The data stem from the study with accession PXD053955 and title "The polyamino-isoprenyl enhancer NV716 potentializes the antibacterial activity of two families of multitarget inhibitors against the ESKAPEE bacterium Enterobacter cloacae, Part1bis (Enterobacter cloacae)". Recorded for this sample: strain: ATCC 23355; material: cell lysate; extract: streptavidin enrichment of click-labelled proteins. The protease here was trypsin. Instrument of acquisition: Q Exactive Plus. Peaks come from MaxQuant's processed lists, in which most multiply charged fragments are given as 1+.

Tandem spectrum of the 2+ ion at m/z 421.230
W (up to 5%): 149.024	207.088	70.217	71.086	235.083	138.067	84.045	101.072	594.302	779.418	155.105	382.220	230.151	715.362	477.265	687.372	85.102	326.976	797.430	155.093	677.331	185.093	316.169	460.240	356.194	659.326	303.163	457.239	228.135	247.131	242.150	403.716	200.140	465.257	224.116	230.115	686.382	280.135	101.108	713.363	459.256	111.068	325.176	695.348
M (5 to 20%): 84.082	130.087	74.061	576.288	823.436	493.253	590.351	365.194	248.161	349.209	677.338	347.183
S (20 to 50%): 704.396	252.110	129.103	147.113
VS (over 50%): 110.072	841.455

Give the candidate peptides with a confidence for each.
HNLQTTK
Conf.: 99%
Competing matches: -

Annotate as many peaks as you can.
74.06 -> immonium T; 84.05 -> immonium Q-NH3; 84.08 -> immonium K-NH3; 101.07 -> immonium Q; 101.11 -> immonium K; 110.07 -> immonium H; 129.10 -> y1-H2O; 130.09 -> y1-NH3; 147.11 -> y1; 200.14 -> internal NL-CO; 224.12 -> a2; 228.14 -> internal NL; 230.12 -> internal QT; 230.15 -> y2-H2O; 235.08 -> b2-NH3; 242.15 -> internal LQ; 247.13 -> b4++; 248.16 -> y2; 252.11 -> b2; 347.18 -> b3-H2O; 349.21 -> y3; 356.19 -> internal NLQ; 365.19 -> b3; 457.24 -> internal NLQT; 459.26 -> y4-H2O; 460.24 -> y4-NH3; 465.26 -> a4; 477.27 -> y4; 493.25 -> b4; 576.29 -> b5-H2O; 590.35 -> y5; 594.30 -> b5; 677.34 -> b6-H2O; 686.38 -> y6-H2O; 687.37 -> y6-NH3; 695.35 -> b6; 704.40 -> y6; 841.46 -> precursor

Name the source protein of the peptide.
Glucose-6-phosphate 1-dehydrogenase (zwf, A0A144H1I3), residues 397 to 403; the same sequence is also encoded elsewhere (other genes: 1).

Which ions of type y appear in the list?
y1, y2, y3, y4, y5 and y6.

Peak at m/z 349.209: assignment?
mz=349.209; ion=y3; description=the last 3 residues (TTK), charge 1+

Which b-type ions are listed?
b2, b3, b4, b5 and b6.